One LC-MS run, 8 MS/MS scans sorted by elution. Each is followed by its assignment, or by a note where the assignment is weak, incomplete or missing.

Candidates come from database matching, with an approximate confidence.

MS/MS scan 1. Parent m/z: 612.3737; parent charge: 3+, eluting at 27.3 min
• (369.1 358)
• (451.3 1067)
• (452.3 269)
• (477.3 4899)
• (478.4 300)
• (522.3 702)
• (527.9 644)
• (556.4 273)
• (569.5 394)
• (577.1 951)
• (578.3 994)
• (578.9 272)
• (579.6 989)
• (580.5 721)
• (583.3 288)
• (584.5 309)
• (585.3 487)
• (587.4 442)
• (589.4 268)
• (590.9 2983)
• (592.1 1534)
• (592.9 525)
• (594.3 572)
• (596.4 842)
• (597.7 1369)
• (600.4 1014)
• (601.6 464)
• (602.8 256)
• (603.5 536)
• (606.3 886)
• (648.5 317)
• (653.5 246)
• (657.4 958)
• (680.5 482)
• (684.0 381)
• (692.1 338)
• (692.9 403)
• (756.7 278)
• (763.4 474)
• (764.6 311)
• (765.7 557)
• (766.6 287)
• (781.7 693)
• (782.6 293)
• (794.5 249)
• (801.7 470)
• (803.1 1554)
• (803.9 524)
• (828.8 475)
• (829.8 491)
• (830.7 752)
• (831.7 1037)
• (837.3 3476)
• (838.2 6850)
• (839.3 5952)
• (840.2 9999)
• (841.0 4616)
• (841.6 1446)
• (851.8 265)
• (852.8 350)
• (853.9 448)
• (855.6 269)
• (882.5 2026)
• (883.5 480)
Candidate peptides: {"(tmtpro)-K(tmtpro)TN(deam)TTASAK(tmtpro)": 0.98}
Interpreted peaks: y_1 (451.3) | y_1 iso1 (452.3) | b_3++ (477.3) | y_2 (522.3) | b_5++ (578.3) | b_7++ (657.4) | y_4 (680.5) | b_8++ (692.9) | y_6 (882.5) | y_6 iso1 (883.5)

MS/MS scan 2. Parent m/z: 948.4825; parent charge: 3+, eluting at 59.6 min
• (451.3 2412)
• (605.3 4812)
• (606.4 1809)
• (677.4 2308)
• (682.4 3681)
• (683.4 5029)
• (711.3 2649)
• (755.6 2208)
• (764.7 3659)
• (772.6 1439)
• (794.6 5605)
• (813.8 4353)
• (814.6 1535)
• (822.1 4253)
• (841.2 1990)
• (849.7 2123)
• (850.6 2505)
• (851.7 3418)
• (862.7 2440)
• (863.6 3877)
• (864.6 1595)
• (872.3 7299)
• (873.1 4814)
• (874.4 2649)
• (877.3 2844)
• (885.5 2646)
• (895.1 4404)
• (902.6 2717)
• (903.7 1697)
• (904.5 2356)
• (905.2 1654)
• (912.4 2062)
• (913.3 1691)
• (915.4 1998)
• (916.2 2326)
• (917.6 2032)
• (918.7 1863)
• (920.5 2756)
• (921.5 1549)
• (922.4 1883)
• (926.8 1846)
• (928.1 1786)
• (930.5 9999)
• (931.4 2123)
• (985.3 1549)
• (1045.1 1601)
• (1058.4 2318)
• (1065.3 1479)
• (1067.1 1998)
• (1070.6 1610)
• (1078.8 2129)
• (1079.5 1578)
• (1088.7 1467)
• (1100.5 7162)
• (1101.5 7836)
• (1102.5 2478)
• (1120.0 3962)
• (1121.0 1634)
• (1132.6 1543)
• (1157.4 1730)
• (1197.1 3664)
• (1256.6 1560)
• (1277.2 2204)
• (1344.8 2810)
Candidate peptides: {"(tmtpro)-LHISPSN(deam)MTNQNTPEYMEK(tmtpro)": 0.35, "(tmtpro)-LHISPSNMTN(deam)QNTPEYMEK(tmtpro)": 0.35, "(tmtpro)-LHISPSNMTNQN(deam)TPEYMEK(tmtpro)": 0.15, "(tmtpro)-LHISPSNMTNQ(deam)NTPEYMEK(tmtpro)": 0.05}
The peaks do not settle the modification site.
Interpreted peaks (top candidate): y_1 (451.3) | y_3 (711.3) | b_11++ (764.7) | b_12++ (822.1) | b_13-H2O++ (863.6) | b_13++ (872.3) | y_4 (874.4) | y_12++ (895.1) | b_15++ or y_5-H2O (985.3) | y_15++ (1045.1) | b_16++ (1067.1) | y_16++ (1088.7) | y_6 (1100.5) | b_17++ (1132.6) | b_18++ (1197.1)

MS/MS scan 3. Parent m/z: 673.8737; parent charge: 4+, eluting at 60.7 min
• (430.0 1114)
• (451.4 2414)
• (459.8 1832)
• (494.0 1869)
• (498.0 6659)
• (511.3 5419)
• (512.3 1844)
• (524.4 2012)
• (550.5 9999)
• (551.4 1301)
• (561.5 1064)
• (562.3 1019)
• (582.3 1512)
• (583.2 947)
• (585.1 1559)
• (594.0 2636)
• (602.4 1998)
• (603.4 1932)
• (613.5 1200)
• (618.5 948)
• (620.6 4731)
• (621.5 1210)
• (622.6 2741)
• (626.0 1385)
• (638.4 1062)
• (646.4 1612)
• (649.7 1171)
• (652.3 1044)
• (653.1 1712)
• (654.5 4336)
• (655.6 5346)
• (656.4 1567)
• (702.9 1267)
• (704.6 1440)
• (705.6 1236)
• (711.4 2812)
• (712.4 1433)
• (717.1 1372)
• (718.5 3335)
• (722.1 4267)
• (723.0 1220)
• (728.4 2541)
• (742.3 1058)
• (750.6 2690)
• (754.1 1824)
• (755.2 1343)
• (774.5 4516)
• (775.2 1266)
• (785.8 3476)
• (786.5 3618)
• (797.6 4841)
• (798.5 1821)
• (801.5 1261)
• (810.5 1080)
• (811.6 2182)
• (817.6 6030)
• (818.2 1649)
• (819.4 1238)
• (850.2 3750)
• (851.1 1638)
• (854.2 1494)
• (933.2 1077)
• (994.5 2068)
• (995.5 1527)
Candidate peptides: {"(tmtpro)-ILAAQGQLSAQGGAQPSVEAPAAPR": 0.99}
Interpreted peaks: y_10++ (498.0) | y_5 (511.3) | y_5 iso1 (512.3) | y_6 (582.3) | b_3 (602.4) | y_13++ (626.0) | y_14++ (654.5) | y_7 (711.4) | y_7 iso1 (712.4) | y_15++ (718.5) | b_12++ (722.1) | b_13++ (750.6) | y_16++ (754.1) | b_14++ (785.8) | y_17++ (797.6) | b_5 (801.5) | y_8 (810.5) | b_15++ (850.2) | y_18++ (854.2) | y_10 (994.5) | y_10 iso1 (995.5)

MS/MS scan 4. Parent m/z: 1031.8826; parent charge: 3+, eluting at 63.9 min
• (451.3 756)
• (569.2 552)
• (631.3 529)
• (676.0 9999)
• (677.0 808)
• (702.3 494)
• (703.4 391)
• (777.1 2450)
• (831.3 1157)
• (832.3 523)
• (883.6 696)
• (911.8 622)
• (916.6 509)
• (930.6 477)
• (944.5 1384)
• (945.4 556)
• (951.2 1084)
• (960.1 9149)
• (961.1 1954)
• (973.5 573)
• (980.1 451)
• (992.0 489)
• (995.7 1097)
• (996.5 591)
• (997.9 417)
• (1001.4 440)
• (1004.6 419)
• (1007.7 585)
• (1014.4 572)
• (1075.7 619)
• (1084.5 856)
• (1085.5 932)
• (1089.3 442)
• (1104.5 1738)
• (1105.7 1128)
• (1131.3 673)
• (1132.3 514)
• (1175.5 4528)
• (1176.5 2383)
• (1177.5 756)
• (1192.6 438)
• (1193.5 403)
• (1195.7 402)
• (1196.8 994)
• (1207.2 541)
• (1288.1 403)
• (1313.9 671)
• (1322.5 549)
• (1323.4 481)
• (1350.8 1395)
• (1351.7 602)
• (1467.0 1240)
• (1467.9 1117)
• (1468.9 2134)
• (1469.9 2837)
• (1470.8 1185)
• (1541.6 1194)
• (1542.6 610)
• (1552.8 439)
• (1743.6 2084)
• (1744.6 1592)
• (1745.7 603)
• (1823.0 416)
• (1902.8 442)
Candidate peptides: {"(tmtpro)-YYAELC(cam)APPGN(deam)SDPEQLK(tmtpro)K(tmtpro)": 0.99}
Interpreted peaks: y_1 (451.3) | b_2 (631.3) | y_6++ (676.0) | b_3 (702.3) | y_8++ (777.1) | b_4 (831.3) | b_4 iso1 (832.3) | y_2 (883.6) | b_5 (944.5) | b_5 iso1 (945.4) | y_12-H2O++ (951.2) | y_12++ (960.1) | y_13++ (995.7) | y_14++ (1075.7) | b_6 (1104.5) | b_17++ (1105.7) | b_7 (1175.5) | b_7 iso1 (1176.5) | y_16++ (1196.8) | y_6 (1350.8) | y_6 iso1 (1351.7) | b_11 (1541.6) | b_11 iso1 (1542.6) | y_8 (1552.8) | b_13 (1743.6) | b_13 iso1 (1744.6)

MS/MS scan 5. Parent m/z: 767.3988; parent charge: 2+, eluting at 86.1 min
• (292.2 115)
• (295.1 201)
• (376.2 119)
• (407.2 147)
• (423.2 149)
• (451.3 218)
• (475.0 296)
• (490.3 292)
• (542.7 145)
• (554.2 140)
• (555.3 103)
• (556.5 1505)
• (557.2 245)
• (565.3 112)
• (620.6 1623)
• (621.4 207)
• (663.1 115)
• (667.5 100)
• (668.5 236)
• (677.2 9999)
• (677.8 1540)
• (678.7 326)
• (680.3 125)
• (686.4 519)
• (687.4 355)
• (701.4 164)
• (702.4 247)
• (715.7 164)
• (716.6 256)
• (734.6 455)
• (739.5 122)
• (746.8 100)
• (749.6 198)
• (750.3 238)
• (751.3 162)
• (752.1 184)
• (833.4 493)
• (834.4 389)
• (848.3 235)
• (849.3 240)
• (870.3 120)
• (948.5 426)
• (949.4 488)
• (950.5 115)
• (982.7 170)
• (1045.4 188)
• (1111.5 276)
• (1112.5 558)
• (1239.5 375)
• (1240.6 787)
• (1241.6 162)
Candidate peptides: {"(tmtpro)-ANPVFDYQLY": 0.90}
Interpreted peaks: y_2 (295.1) | y_3 (423.2) | b_2 (490.3) | b_4-H2O (668.5) | b_4 (686.4) | b_5 (833.4) | y_6 (848.3) | b_6 (948.5) | b_7 (1111.5) | b_8 (1239.5)

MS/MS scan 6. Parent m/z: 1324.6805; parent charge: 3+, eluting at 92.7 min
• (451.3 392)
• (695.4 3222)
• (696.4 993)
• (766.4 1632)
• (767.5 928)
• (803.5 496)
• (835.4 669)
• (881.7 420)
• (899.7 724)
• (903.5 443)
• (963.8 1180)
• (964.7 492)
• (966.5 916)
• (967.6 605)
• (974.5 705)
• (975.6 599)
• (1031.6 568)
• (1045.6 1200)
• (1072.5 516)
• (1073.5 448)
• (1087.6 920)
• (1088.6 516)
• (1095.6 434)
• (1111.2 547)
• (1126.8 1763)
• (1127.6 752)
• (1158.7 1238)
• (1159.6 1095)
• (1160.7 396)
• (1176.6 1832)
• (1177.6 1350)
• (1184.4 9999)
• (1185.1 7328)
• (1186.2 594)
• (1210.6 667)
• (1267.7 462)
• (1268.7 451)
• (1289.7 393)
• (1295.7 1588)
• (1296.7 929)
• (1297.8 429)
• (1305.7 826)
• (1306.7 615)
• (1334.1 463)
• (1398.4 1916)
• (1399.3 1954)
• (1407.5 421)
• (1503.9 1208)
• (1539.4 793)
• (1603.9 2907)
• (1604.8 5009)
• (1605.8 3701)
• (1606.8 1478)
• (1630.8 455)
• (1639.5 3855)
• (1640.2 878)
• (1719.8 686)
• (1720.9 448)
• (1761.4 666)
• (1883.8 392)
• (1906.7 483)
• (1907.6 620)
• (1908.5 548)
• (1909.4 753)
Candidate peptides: {"(tmtpro)-IEVEQALAHPYLEQ(deam)YYDPSDEPIAEAPFK(tmtpro)": 0.55}
Interpreted peaks: y_1 (451.3) | y_3 (695.4) | y_3 iso1 (696.4) | y_4 (766.4) | y_4 iso1 (767.5) | b_5 (903.5) | b_14++ (963.8) | y_6 (966.5) | y_6 iso1 (967.6) | b_6 (974.5) | b_15++ (1045.6) | b_7 (1087.6) | b_7 iso1 (1088.6) | b_16++ (1126.8) | b_8 (1158.7) | y_8 (1176.6) | y_8 iso1 (1177.6) | b_17++ (1184.4) | b_9 (1295.7) | b_9 iso1 (1296.7) | y_9 (1305.7) | y_9 iso1 (1306.7) | b_20++ (1334.1) | y_21++ (1407.5) | b_23++ (1503.9) | b_24++ (1539.4) | b_25++ (1603.9) | y_12 (1604.8) | y_12 iso1 (1605.8) | b_26++ (1639.5) | y_13 (1719.8) | y_13 iso1 (1720.9) | b_28++ (1761.4)

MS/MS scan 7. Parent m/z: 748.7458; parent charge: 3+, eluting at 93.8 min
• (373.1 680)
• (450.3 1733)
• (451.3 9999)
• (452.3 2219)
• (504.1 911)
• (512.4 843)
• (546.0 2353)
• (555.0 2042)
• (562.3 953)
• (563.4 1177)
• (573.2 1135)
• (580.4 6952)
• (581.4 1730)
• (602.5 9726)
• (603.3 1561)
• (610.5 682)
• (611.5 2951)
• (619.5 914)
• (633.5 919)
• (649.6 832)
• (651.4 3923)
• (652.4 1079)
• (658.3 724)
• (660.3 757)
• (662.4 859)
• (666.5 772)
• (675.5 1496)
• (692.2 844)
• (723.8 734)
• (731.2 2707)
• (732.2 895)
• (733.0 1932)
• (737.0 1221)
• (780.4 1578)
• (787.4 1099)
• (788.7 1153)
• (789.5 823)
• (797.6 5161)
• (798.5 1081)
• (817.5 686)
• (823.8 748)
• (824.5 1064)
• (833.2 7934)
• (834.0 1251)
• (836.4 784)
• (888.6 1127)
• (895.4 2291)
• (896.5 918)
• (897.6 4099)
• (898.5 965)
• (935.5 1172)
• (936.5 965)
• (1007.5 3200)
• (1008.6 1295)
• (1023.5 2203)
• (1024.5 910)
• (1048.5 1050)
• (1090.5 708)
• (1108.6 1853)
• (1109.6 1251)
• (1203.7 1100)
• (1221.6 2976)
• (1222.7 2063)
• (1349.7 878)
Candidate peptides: {"(tmtpro)-ILEEFATLQDEAEK(tmtpro)": 0.99}
Interpreted peaks: y_1 (451.3) | y_1 iso1 (452.3) | y_6++ (512.4) | b_7-H2O++ (546.0) | b_7++ (555.0) | y_2-H2O (562.3) | y_2 (580.4) | y_2 iso1 (581.4) | b_8-H2O++ (602.5) | y_8-H2O++ (610.5) | b_8++ (611.5) | y_8++ (619.5) | y_3 (651.4) | y_3 iso1 (652.4) | b_3 (660.3) | b_9-H2O++ (666.5) | b_9++ (675.5) | b_10-H2O++ (723.8) | b_10++ (733.0) | y_4 (780.4) | b_11++ (797.6) | b_12-H2O++ (823.8) | b_12++ (833.2) | b_13-H2O++ (888.6) | y_5 (895.4) | y_5 iso1 (896.5) | b_13++ (897.6) | b_6 (1007.5) | b_6 iso1 (1008.6) | y_6 (1023.5) | y_6 iso1 (1024.5) | b_7-H2O (1090.5) | b_7 (1108.6) | b_7 iso1 (1109.6) | b_8-H2O (1203.7) | b_8 (1221.6) | b_8 iso1 (1222.7) | b_9 (1349.7)

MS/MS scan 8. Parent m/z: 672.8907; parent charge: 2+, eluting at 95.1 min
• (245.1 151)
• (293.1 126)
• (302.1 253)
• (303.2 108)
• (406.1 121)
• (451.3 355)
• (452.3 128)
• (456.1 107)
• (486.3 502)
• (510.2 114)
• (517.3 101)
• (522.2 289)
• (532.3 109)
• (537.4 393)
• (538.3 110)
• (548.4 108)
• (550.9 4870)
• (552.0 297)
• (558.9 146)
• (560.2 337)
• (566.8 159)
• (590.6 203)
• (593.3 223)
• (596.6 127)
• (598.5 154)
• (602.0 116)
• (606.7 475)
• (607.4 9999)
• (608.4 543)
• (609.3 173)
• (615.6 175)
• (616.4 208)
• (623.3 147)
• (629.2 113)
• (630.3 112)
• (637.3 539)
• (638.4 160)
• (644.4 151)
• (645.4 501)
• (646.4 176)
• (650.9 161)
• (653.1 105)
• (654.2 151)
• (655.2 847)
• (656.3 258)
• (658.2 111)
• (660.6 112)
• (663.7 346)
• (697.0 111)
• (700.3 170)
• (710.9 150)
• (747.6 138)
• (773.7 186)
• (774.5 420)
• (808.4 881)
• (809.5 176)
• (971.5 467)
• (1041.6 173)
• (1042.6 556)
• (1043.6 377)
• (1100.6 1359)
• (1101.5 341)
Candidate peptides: {"(tmtpro)-QVLYYELL": 0.80}
Interpreted peaks: y_4 (537.4) | y_4 iso1 (538.3) | b_3 (645.4) | b_3 iso1 (646.4) | b_4 (808.4) | b_4 iso1 (809.5) | b_5 (971.5) | b_6 (1100.6) | b_6 iso1 (1101.5)

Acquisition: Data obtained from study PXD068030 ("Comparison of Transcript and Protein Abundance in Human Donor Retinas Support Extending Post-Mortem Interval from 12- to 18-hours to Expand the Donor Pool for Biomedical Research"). Species of origin: Homo sapiens. Retina punches were lysed in SDS/TEAB by bead beating and sonication, then S-Trap trypsin digested and TMTpro 16-plex labelled. The mixture was split into 20 online high-pH fractions, then run on low-pH 140-min RP LC on an Orbitrap Eclipse with SPS-MS3. Experimental condition: material: retina (macular punch inferior to fovea); mixed in multiplex: post-mortem interval 12 h and 18 h, 7 donors; fraction: high pH fraction 25% acetonitrile. Digestion protease: trypsin. For these measurements the instrument was Orbitrap Eclipse and fragmentation was done by CID. Fragment m/z values are accurate only to about 0.5.